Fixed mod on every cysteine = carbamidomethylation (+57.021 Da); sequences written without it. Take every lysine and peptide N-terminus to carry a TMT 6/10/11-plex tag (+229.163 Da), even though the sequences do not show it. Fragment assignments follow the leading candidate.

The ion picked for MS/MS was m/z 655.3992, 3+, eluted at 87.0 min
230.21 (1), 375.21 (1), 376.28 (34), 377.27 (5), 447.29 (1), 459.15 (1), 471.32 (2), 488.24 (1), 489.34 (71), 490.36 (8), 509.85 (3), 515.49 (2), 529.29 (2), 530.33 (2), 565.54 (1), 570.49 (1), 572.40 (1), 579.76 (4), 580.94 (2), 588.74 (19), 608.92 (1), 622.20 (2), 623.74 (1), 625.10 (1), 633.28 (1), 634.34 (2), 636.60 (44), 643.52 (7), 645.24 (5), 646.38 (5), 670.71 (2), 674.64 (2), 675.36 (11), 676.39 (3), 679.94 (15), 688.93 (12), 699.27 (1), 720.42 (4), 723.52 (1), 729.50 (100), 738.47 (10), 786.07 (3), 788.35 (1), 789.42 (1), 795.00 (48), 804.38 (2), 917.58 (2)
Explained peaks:
376.28: y1 +K
489.34: y2 +L
675.36: y4 +SV
377.27: b1 +F
917.58: b7
509.85: b8(2+) +T
588.74: b10(2+) +GT
645.24: b11(2+) +L
688.93: b12(2+) +S
738.47: b13(2+) +V
515.49: y8-H2O(2+)
579.76: b10-H2O(2+)
636.60: b11-H2O(2+)
679.94: b12-H2O(2+)
729.50: b13-H2O(2+)
490.36: y2 M+1
676.39: y4 M+1
Leading candidate: FPSGSVLTGTLSVLK, probability 99%
Elemental formula: C85[13C]8H156N18[15N]2O25
Error: -0.1 ppm
Share of listed intensity explained: 77%
Measured neutral mass: 1963.176 Da

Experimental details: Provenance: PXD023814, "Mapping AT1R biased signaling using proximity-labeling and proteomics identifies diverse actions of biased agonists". The biological material was derived from Homo sapiens. Sample details: material: cells (streptavidin-enriched proximity-labeled proteins); genotype: doxycycline-inducible AT1R-APEX overexpression; extract: biotin-streptavidin enrichment; method: TMT multiplexed labeling, Orbitrap. The protein sample was treated with trypsin for digestion. The data were collected using CID fragmentation. Expect fragment mass errors of up to 0.5 m/z.